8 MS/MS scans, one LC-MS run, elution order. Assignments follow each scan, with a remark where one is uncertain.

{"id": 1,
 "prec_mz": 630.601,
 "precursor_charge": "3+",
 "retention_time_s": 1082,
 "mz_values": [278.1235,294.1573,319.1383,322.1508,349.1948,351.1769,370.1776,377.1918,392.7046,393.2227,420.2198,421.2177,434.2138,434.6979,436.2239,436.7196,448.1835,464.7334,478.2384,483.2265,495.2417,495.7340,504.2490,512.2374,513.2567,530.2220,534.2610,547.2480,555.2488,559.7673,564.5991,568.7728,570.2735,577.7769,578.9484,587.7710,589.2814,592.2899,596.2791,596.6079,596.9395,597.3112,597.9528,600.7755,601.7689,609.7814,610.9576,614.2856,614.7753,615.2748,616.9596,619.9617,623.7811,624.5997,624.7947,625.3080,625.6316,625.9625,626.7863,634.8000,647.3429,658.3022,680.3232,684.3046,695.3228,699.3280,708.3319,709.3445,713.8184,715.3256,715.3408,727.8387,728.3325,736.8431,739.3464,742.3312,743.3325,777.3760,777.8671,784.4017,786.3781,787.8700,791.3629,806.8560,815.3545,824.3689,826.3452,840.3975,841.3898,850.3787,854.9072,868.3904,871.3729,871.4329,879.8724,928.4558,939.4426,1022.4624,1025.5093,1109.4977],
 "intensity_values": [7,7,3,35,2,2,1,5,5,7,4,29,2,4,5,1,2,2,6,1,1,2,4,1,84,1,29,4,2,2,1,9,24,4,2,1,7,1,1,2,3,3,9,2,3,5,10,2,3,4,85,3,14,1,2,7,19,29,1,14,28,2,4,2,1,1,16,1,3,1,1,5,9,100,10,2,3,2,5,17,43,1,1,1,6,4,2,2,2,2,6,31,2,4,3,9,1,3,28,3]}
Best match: MENDNEKNTAEFYER
Conf.: possible
Competing matches: PDWATSKVGC[Carbamidomethyl]SM[Oxidation]LSC[Carbamidomethyl]SS isolated at M+1 - unlikely
Another sequence also explains some of the peaks.
Peak labels under the best match: 570.2735 (y9-H2O 2+), 634.8000 (y10-H2O 2+), 815.3545 (y13 2+), 743.3325 (y5), 879.8724 (y14 2+), 871.3729 (y14-NH3 2+), 614.2856 (y4), 624.5997 (precursor-H2O 3+), 806.8560 (y13-NH3 2+), 596.2791 (y4-H2O)

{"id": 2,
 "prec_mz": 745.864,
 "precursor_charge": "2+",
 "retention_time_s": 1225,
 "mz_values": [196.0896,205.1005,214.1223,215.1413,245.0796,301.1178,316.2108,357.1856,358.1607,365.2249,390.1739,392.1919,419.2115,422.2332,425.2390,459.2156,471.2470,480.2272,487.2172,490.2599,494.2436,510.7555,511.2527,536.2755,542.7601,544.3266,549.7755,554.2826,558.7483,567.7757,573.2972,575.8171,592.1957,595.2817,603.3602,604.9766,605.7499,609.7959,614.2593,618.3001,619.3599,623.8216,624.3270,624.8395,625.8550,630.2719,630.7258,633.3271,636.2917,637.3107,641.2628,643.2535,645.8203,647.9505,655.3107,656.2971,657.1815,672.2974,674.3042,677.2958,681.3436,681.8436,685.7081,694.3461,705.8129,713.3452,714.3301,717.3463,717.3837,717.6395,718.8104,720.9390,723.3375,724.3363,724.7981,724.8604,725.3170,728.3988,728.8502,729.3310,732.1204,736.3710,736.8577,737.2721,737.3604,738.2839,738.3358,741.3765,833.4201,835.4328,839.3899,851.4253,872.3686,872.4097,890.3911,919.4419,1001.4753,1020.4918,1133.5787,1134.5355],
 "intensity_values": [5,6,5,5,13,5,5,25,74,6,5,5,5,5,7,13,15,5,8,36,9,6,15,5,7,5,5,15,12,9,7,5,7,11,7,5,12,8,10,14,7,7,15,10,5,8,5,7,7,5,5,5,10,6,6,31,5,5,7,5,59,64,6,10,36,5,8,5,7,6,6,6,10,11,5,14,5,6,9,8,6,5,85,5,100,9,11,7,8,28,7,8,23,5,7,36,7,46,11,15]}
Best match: LDELTSDNISQQK
Conf.: likely
Competing matches: EARPSDSEVLTMR - unlikely
Another sequence also explains some of the peaks.
Peak labels under the best match: 737.3604 (precursor-NH3 2+), 736.8577 (precursor-H2O 2+), 358.1607 (b3), 1020.4918 (y9), 919.4419 (y8), 490.2599 (y4), 554.2826 (b5-H2O), 471.2470 (b4), 1133.5787 (y10), 1001.4753 (b9), 717.3837 (y6), 510.7555 (y9 2+)

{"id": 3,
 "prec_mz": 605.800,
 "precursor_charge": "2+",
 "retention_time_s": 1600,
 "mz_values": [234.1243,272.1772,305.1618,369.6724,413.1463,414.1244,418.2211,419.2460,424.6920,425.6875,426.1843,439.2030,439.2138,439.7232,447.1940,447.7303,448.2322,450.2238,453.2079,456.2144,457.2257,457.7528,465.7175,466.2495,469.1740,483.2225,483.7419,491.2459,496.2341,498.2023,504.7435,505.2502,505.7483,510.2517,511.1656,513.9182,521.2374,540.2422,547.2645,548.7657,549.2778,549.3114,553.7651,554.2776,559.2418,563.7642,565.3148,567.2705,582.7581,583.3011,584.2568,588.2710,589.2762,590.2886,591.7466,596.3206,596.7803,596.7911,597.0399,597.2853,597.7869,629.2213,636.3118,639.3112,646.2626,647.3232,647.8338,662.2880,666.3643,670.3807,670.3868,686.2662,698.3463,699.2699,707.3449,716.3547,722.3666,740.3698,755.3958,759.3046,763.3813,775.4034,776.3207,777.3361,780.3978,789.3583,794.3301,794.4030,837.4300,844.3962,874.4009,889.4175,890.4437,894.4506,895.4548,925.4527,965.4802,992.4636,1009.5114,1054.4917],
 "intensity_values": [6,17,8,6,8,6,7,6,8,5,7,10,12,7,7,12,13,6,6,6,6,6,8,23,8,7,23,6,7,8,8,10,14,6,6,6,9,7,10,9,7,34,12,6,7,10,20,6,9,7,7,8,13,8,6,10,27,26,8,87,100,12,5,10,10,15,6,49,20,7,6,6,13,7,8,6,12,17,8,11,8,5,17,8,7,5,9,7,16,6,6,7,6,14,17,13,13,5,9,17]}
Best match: REGFGDNLFR
Conf.: confident
Calculated monoisotopic mass: 1209.5891 Da
Peak labels: 597.7869 (precursor-NH3 2+ M+1), 597.2853 (precursor-NH3 2+), 662.2880 (b6), 549.3114 (y4), 596.7911 (precursor-H2O 2+), 1054.4917 (y9), 776.3207 (b7), 647.3232 (y5-NH3), 925.4527 (y8), 759.3046 (b7-NH3), 547.2645 (b5), 305.1618 (y2-NH3), 889.4175 (b8)

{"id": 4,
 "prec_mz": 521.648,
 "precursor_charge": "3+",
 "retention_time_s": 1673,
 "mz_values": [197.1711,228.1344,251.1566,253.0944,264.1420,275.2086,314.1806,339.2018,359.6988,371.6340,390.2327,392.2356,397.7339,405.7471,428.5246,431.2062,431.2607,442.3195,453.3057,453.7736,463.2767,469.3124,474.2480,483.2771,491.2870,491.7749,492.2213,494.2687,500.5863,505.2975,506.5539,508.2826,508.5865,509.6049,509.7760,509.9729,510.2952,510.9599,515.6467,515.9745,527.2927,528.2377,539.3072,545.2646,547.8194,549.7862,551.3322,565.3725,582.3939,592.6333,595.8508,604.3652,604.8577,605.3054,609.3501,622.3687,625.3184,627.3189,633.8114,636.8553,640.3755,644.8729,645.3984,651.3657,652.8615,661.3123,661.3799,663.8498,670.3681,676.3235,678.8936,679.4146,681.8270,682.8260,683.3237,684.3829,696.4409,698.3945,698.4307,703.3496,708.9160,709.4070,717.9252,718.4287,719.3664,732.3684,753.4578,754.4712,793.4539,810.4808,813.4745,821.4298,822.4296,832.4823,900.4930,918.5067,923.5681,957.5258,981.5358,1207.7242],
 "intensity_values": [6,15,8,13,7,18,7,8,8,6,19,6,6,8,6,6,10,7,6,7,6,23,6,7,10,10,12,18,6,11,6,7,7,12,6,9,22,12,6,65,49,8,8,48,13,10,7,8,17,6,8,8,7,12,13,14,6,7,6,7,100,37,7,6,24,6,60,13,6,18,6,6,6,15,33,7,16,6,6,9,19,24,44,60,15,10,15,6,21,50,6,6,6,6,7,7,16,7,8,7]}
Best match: KLNLLNNILHDKK
Conf.: confident
Calculated monoisotopic mass: 1561.9304 Da
Peak labels: 640.3755 (y5), 515.9745 (precursor-NH3 3+), 718.4287 (y12 2+ M+1), 661.3799 (y11 2+), 810.4808 (b7), 527.2927 (y4), 717.9252 (y12 2+), 644.8729 (b11 2+), 652.8615 (y11-NH3 2+), 709.4070 (y12-NH3 2+), 469.3124 (b4), 793.4539 (b7-NH3), 390.2327 (y3), 708.9160 (b12 2+), 494.2687 (LHDK internal), 275.2086 (y2), 582.3939 (b5), 923.5681 (b8), 696.4409 (b6), 228.1344 (LN internal), 753.4578 (y6), 622.3687 (y5-H2O), 547.8194 (y9 2+), 253.0944 (HD internal), 491.2870 (y8 2+), 405.7471 (b7 2+), 981.5358 (y8), 539.3072 (y9-NH3 2+), 565.3725 (b5-NH3), 595.8508 (y10-NH3 2+), 604.3652 (y10 2+), 339.2018 (b3-NH3), 1207.7242 (y10), 453.7736 (b8-NH3 2+), 515.6467 (precursor-H2O 3+), 679.4146 (b6-NH3)

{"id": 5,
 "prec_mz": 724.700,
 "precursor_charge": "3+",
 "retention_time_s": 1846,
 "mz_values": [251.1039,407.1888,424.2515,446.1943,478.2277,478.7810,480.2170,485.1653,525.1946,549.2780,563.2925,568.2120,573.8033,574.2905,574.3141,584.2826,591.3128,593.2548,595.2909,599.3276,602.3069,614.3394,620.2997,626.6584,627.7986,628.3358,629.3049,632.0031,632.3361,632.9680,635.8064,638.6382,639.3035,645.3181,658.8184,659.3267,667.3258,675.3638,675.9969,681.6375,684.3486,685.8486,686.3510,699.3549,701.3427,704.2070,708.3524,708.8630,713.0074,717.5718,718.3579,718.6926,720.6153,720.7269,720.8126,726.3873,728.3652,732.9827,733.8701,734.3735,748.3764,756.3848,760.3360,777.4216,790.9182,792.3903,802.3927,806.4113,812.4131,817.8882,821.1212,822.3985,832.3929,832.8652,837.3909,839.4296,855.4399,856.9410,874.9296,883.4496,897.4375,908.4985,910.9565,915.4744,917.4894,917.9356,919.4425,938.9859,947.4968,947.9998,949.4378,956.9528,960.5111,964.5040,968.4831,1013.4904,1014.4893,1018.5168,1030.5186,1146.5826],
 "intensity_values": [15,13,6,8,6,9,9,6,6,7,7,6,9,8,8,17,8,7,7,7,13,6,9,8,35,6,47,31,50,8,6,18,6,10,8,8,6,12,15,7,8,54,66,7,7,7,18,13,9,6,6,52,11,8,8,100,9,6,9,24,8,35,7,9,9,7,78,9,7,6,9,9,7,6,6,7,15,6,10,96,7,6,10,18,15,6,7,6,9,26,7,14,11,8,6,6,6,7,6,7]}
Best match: DYKGELVISHDIPDENSLK
Conf.: confident
Calculated monoisotopic mass: 2171.0746 Da
Peak labels: 883.4496 (y16 2+), 802.3927 (y7), 686.3510 (y18 3+), 685.8486 (b12 2+), 718.6926 (precursor-H2O 3+), 632.3361 (y17 3+ M+1), 629.3049 (b11 2+), 627.7986 (y11 2+), 632.0031 (y17 3+), 734.3735 (b13 2+), 915.4744 (y8), 584.2826 (y10 2+), 251.1039 (a2), 956.9528 (b17 2+), 407.1888 (b3), 874.9296 (y16-NH3 2+), 947.4968 (y17 2+), 620.2997 (b11-H2O 2+), 733.8701 (y13 2+), 684.3486 (y12 2+), 593.2548 (b5), 478.2277 (YKGE internal), 938.9859 (y17-NH3 2+), 1013.4904 (b18 2+)
Probable second peptide in the scan: HDVQVFIEGPGHVPMHMIK (3+), giving 480.2170 (b4), 756.3848 (y6), 968.4831 (b8), 1146.5826 (y10)

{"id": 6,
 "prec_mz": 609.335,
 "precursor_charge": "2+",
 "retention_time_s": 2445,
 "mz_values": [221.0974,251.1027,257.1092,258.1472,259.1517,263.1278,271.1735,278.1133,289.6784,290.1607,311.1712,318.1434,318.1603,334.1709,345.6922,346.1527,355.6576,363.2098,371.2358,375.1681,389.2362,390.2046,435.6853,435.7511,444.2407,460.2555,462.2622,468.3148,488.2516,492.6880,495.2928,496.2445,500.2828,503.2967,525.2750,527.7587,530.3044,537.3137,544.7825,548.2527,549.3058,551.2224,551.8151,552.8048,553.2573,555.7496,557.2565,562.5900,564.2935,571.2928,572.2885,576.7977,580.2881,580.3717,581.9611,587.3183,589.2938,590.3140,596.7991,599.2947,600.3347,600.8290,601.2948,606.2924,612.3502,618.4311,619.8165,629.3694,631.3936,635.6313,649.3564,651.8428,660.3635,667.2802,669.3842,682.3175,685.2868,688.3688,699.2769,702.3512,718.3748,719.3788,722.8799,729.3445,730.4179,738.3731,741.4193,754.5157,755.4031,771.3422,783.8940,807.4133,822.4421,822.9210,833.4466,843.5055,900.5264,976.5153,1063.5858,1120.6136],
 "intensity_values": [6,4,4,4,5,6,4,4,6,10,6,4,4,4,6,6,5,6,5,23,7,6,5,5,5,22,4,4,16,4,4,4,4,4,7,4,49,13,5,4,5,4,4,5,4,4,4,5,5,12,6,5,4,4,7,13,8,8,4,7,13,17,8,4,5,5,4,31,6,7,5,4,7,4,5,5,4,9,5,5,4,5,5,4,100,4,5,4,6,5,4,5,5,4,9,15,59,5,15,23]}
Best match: KDMITLLNNR
Conf.: probable
Calculated monoisotopic mass: 1216.6598 Da
Peak labels: 730.4179 (y6), 629.3694 (y5), 375.1681 (b3), 460.2555 (a4), 488.2516 (b4), 843.5055 (y7), 600.3347 (precursor-H2O 2+), 571.2928 (b5-H2O), 589.2938 (b5)

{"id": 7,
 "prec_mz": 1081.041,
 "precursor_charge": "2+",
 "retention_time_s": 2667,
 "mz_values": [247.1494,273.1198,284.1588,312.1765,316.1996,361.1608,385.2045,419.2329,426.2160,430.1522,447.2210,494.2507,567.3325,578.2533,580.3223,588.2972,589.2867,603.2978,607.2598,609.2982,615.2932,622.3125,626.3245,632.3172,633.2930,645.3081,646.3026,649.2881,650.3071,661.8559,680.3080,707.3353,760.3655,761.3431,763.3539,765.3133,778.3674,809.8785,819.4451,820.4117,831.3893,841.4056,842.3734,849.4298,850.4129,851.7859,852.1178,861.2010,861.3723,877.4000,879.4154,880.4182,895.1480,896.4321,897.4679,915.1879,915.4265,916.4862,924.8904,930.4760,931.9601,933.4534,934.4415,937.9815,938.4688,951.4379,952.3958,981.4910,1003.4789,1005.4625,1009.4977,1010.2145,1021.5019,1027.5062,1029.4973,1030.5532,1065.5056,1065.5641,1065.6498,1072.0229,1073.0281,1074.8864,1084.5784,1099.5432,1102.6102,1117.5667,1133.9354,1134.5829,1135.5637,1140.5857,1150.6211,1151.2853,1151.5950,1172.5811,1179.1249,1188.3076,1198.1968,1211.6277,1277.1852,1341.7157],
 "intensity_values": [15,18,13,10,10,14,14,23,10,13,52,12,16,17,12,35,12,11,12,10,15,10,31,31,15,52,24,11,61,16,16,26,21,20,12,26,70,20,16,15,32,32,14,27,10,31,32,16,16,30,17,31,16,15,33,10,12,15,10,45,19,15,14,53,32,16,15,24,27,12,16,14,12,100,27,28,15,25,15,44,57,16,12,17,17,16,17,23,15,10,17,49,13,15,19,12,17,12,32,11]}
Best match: SLTYGQGATAALPVWGYFMK
Conf.: confident
Calculated monoisotopic mass: 2160.0714 Da
Source protein: Penicillin-binding protein 1A (mrcA, A0AAC9CZG2)
Peak labels: 1027.5062 (y8), 778.3674 (b8), 650.3071 (b6), 645.3081 (y5), 447.2210 (b4-H2O), 930.4760 (y17 2+), 1072.0229 (precursor-H2O 2+), 831.3893 (y6), 1003.4789 (b11-H2O), 707.3353 (b7), 1134.5829 (b12), 760.3655 (b8-H2O), 761.3431 (b8-NH3), 879.4154 (b9), 1117.5667 (b12-NH3), 633.2930 (b6-NH3), 820.4117 (y15 2+), 284.1588 (b3-H2O), 1021.5019 (b11), 1211.6277 (y10), 1140.5857 (y9)

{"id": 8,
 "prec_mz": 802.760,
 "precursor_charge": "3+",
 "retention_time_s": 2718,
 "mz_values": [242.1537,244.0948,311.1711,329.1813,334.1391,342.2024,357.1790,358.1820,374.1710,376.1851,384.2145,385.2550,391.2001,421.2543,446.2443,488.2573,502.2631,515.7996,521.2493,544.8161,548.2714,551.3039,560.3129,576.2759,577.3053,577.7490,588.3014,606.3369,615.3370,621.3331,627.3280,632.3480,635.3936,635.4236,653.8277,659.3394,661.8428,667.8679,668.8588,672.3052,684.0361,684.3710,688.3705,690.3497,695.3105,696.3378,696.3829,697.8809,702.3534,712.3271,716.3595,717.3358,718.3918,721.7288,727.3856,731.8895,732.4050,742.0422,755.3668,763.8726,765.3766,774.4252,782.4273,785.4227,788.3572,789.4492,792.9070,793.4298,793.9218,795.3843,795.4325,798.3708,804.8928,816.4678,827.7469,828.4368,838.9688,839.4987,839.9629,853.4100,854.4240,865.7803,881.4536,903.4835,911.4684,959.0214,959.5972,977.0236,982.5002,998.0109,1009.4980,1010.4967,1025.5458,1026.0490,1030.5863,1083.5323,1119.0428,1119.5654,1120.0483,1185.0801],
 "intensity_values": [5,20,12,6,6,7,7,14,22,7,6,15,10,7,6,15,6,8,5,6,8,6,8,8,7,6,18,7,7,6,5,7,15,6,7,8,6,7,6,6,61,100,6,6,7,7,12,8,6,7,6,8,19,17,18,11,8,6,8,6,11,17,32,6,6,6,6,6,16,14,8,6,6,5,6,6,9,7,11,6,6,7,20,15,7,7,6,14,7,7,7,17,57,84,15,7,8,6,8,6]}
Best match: ENLPFEITAGISQELEHIPLR
Conf.: confident
Calculated monoisotopic mass: 2405.2591 Da
Peak labels: 684.3710 (y18 3+ M+1), 1026.0490 (y18 2+ M+1), 684.0361 (y18 3+), 1025.5458 (y18 2+), 782.4273 (y14 2+), 244.0948 (b2), 721.7288 (y19 3+), 385.2550 (y3), 903.4835 (y16 2+), 635.3936 (y5), 977.0236 (y17 2+), 696.3829 (y12 2+), 838.9688 (y15 2+), 357.1790 (b3), 712.3271 (b6-H2O), 667.8679 (y11 2+), 329.1813 (a3)

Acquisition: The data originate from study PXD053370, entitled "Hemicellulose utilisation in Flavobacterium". The sample was obtained from Flavobacterium sp. F52. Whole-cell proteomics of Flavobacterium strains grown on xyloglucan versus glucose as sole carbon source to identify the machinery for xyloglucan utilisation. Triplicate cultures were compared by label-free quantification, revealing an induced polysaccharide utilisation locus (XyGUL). Experimental condition: strain: DSM2064 (UW101); material: whole cells; medium: minimal A medium with xyloglucan. Protein cleavage by trypsin. The experiment used Orbitrap Fusion as its mass spectrometer.